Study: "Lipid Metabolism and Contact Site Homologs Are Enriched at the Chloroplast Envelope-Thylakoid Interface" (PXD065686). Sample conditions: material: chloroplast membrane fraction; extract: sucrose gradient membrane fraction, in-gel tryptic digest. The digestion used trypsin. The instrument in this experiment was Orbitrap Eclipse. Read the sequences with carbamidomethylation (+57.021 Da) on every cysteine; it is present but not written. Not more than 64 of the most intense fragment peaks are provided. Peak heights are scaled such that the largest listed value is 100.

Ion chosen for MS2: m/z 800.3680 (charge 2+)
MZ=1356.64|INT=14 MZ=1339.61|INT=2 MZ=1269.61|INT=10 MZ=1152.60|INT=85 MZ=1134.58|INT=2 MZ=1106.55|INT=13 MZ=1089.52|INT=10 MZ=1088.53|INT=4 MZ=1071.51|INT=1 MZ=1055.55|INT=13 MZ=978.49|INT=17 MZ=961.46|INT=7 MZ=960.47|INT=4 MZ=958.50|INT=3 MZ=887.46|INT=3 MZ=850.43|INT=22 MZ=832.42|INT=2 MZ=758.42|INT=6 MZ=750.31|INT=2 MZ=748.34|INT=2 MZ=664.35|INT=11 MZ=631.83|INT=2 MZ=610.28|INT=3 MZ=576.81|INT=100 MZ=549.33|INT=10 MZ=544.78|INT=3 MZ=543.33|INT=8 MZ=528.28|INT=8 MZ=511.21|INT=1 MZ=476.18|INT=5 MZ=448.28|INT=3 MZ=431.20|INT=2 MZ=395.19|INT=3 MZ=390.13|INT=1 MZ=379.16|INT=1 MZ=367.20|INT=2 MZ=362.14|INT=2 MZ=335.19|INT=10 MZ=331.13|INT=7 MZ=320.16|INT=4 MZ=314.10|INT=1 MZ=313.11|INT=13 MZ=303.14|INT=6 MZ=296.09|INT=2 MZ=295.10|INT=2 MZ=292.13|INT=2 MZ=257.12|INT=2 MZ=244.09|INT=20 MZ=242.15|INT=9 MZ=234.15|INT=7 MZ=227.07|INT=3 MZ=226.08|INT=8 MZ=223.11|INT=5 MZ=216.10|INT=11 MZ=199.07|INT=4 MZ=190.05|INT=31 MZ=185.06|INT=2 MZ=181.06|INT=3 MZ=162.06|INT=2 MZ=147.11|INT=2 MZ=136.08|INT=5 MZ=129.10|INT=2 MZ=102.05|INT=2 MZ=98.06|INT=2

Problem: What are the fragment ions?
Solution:
147.11 y1 +K
234.15 y2 +S
335.19 y3 +T
448.28 y4 +L
549.33 y5 +T
664.35 y6 +D
850.43 y7 +W
978.49 y8 +Q
1106.55 y9 +Q
1269.61 y10 +Y
1356.64 y11 +S
244.09 b2 +NE
331.13 b3 +S
750.31 b6 +YQQ
129.10 y1-H2O
832.42 y7-H2O
960.47 y8-H2O
961.46 y8-NH3
1088.53 y9-H2O
1089.52 y9-NH3
544.78 y9-H2O²⁺
1339.61 y11-NH3
226.08 b2-H2O
227.07 b2-NH3
313.11 b3-H2O
314.10 b3-NH3
476.18 b4-H2O
216.10 a2
257.12 int(QQ)
292.13 int(YQ)
379.16 int(SYQ)
102.05 immonium E
136.08 immonium Y

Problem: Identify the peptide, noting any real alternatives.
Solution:
1. NESYQQWDTLTSK - confident

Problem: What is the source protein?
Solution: Maltose excess protein 1 (KIW84_075003, A0A9D4VSV7, Pisum sativum), residues 79 to 91.

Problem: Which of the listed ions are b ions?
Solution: b2, b3 and b6.

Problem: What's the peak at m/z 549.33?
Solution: The ion observed at m/z 549.33 is y5. It represents the last 5 residues (TLTSK), charge 1+.

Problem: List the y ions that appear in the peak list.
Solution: y1, y2, y3, y4, y5, y6, y7, y8, y9, y10 and y11.